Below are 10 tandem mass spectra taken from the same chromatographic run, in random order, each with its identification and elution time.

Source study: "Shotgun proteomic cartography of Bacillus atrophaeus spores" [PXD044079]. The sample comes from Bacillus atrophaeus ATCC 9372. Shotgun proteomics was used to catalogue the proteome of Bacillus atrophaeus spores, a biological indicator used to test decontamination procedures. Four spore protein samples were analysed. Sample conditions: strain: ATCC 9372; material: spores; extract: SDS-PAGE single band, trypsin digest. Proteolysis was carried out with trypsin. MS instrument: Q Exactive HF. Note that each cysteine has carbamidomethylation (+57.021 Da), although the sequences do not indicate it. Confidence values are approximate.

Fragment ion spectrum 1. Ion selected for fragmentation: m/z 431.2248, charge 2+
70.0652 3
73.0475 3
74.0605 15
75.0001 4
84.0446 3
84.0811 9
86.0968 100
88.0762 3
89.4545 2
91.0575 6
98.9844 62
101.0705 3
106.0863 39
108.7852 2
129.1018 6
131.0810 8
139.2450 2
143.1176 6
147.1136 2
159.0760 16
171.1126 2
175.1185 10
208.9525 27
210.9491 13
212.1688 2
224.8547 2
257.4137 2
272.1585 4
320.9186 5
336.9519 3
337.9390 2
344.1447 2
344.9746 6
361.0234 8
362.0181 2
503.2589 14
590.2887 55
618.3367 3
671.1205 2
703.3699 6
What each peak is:
175.1185,y1
503.2589,y4
590.2887,y5
703.3699,y6
159.0760,b2
272.1585,b3
74.0605,a1
131.0810,a2
143.1176,internal GI-28
171.1126,internal GI
84.0446,imm E-18
86.0968,imm L/I
101.0705,imm Q
Candidates, best first:
- TGISAQER (high, 99%)
tR = 18.7 min

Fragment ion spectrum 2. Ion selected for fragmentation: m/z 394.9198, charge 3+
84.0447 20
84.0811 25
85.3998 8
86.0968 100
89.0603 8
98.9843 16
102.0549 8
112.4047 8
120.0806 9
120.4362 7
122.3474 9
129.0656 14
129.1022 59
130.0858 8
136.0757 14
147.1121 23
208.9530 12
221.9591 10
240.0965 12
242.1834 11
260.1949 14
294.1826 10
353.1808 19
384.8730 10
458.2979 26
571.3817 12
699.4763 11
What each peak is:
147.1121,y1
260.1949,y2
458.2979,y4
571.3817,y5
699.4763,y6
129.1022,y1-18
130.0858,y1-17
240.0965,b2-18
353.1808,b3-18
102.0549,a1
84.0447,imm E-18
84.0811,imm K-17
86.0968,imm L/I
Candidates, best first:
- EQLLKLPTIK (high, 99%)
tR = 81.3 min

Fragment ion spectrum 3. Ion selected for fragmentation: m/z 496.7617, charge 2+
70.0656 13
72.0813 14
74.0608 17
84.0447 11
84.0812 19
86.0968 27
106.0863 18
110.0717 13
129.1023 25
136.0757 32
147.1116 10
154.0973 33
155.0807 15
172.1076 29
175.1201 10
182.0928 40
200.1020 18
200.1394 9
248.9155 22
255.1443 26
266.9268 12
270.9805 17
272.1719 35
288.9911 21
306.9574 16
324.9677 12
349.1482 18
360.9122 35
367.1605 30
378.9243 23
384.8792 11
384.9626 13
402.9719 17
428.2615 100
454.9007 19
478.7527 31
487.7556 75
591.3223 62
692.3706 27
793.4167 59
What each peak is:
175.1201,y1
272.1719,y2
428.2615,y4
591.3223,y5
692.3706,y6
793.4167,y7
200.1020,b2
255.1443,y2-17
182.0928,b2-18
172.1076,a2
487.7556,parent-18^2+
70.0656,imm P
72.0813,imm V
74.0608,imm T
84.0447,imm Q-17
136.0757,imm Y
Candidates, best first:
- QATTYGVPR (high, 99%)
tR = 37.8 min

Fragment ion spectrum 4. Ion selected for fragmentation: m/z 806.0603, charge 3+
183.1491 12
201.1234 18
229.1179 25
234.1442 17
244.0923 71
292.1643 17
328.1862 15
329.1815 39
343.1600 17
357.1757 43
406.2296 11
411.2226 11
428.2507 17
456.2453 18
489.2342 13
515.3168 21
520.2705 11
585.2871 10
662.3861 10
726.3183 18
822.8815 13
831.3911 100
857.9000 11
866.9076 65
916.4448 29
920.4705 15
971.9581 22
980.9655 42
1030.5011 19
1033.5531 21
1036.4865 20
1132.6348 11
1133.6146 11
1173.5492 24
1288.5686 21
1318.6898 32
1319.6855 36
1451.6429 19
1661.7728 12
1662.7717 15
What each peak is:
234.1442,y2
406.2296,y4
520.2705,y5
1036.4865,y10
1173.5492,y11
1288.5686,y12
1451.6429,y13
726.3183,y13^2+
1661.7728,y15
831.3911,y15^2+
866.9076,y16^2+
916.4448,y17^2+
980.9655,y18^2+
1030.5011,y19^2+
244.0923,b3
357.1757,b4
456.2453,b5
585.2871,b6
822.8815,y15-17^2+
857.9000,y16-18^2+
971.9581,y18-18^2+
329.1815,a4
428.2507,a5
201.1234,internal DL-28
229.1179,internal DL
328.1862,internal DLV
489.2342,internal PIYD
1662.7717,y15 isotope
Candidates, best first:
- GADLVEVAPIYDHSEQTANTASK (high, 99%)
Apparently also in the isolation window: YKGEVIEEFPASLK (2+, m/z 805.43): b2 292.1643, y5 515.3168, y6 662.3861, y8 920.4705, y9 1033.5531, y12 1318.6898
tR = 78.8 min

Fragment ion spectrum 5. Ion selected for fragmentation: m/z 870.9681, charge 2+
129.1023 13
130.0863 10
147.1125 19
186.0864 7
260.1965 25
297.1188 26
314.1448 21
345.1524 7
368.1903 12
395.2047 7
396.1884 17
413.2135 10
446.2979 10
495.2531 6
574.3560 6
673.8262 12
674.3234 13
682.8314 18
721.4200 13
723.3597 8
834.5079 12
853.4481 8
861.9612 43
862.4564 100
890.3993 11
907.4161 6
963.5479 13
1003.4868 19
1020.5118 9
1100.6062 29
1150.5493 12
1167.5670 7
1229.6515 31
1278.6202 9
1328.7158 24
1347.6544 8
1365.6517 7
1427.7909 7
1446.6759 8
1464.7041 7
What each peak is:
147.1125,y1
260.1965,y2
446.2979,y4
574.3560,y5
721.4200,y6
834.5079,y7
963.5479,y8
1100.6062,y9
1229.6515,y10
1328.7158,y11
1427.7909,y12
186.0864,b2
314.1448,b3
413.2135,b4
907.4161,b8
1020.5118,b9
1167.5670,b10
129.1023,y1-18
130.0863,y1-17
297.1188,b3-17
395.2047,b4-18
396.1884,b4-17
495.2531,b5-17
890.3993,b8-17
1003.4868,b9-17
1150.5493,b10-17
1278.6202,b11-17
1365.6517,b12-17
682.8314,b12-18^2+
1464.7041,b13-17
861.9612,parent-18^2+
862.4564,parent-17^2+
Candidates, best first:
- QGQVVEHEIFQSVIK (high, 99%)
tR = 81.1 min

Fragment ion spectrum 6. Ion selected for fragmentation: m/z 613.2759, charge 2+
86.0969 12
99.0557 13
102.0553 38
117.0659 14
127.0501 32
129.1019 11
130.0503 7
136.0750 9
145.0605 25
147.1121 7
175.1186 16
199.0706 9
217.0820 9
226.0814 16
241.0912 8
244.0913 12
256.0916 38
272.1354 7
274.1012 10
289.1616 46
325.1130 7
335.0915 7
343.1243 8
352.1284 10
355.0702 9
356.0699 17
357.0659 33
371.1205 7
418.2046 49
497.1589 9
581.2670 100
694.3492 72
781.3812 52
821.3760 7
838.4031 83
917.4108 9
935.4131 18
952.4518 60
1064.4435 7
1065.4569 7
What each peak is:
175.1186,y1
289.1616,y2
418.2046,y3
581.2670,y4
694.3492,y5
781.3812,y6
838.4031,y7
952.4518,y8
145.0605,b2
274.1012,b3
272.1354,y2-17
821.3760,y7-17
935.4131,y8-17
127.0501,b2-18
256.0916,b3-18
371.1205,b4-17
117.0659,a2
199.0706,internal SE-18
217.0820,internal SE
226.0814,internal EN-18
244.0913,internal EN
86.0969,imm L/I
102.0553,imm E
136.0750,imm Y
Candidates, best first:
- GSENGSLYENR (high, 99%)
tR = 30.2 min

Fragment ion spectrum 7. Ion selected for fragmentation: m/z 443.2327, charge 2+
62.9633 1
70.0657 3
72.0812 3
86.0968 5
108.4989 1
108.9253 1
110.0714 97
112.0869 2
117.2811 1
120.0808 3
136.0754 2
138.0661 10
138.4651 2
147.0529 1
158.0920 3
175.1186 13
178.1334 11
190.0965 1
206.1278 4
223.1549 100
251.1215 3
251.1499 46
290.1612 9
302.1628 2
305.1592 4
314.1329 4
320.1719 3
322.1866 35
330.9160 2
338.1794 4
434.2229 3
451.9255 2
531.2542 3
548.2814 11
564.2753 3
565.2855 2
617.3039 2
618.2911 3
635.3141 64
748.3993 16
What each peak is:
175.1186,y1
322.1866,y2
548.2814,y4
635.3141,y5
748.3993,y6
251.1499,b2
338.1794,b3
564.2753,b5
158.0920,y1-17
305.1592,y2-17
531.2542,y4-17
617.3039,y5-18
618.2911,y5-17
320.1719,b3-18
223.1549,a2
434.2229,parent-18^2+
314.1329,internal SPE
70.0657,imm P
86.0968,imm L/I
110.0714,imm H
112.0869,imm R-17
120.0808,imm F
Candidates, best first:
- HISPEFR (high, 99%)
tR = 29.7 min

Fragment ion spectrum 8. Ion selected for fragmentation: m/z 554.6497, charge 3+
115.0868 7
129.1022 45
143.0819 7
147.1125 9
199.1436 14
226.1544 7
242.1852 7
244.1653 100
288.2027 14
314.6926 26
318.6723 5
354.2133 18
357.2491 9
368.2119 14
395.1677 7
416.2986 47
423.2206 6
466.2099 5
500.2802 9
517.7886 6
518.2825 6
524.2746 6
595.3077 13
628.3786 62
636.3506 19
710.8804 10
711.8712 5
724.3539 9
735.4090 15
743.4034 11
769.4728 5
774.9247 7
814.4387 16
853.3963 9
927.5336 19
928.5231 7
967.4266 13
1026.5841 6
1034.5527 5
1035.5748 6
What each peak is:
147.1125,y1
416.2986,y3
628.3786,y5
314.6926,y5^2+
743.4034,y6
814.4387,y7
927.5336,y8
1026.5841,y9
710.8804,y12^2+
774.9247,y13^2+
242.1852,b2
636.3506,b5
318.6723,b5^2+
735.4090,b6
368.2119,b6^2+
1034.5527,b9
517.7886,b9^2+
129.1022,y1-18
395.1677,internal EQH
Candidates, best first:
- LKEQHVIADPDIRK (high, 99%)
tR = 31.6 min

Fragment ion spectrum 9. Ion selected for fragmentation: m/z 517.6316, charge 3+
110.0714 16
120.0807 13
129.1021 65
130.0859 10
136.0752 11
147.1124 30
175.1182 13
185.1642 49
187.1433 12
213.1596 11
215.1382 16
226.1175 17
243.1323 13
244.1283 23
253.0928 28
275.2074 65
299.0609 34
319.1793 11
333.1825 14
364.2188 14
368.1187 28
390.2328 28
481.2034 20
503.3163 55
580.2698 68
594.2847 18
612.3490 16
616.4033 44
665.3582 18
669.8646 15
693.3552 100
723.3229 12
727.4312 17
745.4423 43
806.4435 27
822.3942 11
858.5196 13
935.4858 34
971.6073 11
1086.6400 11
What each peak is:
147.1124,y1
275.2074,y2
390.2328,y3
503.3163,y4
616.4033,y5
745.4423,y6
858.5196,y7
971.6073,y8
1086.6400,y9
612.3490,y10^2+
669.8646,y11^2+
213.1596,b2
580.2698,b5
693.3552,b6
806.4435,b7
935.4858,b8
129.1021,y1-18
130.0859,y1-17
727.4312,y6-18
364.2188,y6-18^2+
185.1642,a2
665.3582,a6
215.1382,internal IE-28
243.1323,internal IE
244.1283,internal DK
253.0928,internal DH
368.1187,internal DHD
481.2034,internal DHDI
110.0714,imm H
Candidates, best first:
- LVDHDIIEILDKK (high, 99%)
tR = 86.4 min

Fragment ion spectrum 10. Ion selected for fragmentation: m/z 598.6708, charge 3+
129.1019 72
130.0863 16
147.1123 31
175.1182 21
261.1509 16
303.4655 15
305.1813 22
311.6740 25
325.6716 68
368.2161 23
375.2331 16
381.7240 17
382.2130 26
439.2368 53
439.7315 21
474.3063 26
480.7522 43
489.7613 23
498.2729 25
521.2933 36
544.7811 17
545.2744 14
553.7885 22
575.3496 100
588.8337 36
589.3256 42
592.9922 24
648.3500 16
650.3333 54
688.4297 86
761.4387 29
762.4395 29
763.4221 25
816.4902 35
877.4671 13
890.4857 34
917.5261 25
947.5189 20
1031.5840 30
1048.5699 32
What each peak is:
175.1182,y1
375.2331,y3
474.3063,y4
575.3496,y5
688.4297,y6
816.4902,y7
917.5261,y8
1031.5840,y9
762.4395,y13^2+
521.2933,b4
261.1509,b4^2+
650.3333,b5
325.6716,b5^2+
763.4221,b6
382.2130,b6^2+
877.4671,b7
439.2368,b7^2+
489.7613,b8^2+
553.7885,b9^2+
480.7522,b8-18^2+
544.7811,b9-18^2+
545.2744,b9-17^2+
592.9922,parent-17^3+
Candidates, best first:
- NRIHEINTQLTVVTR (high, 99%)
tR = 53.4 min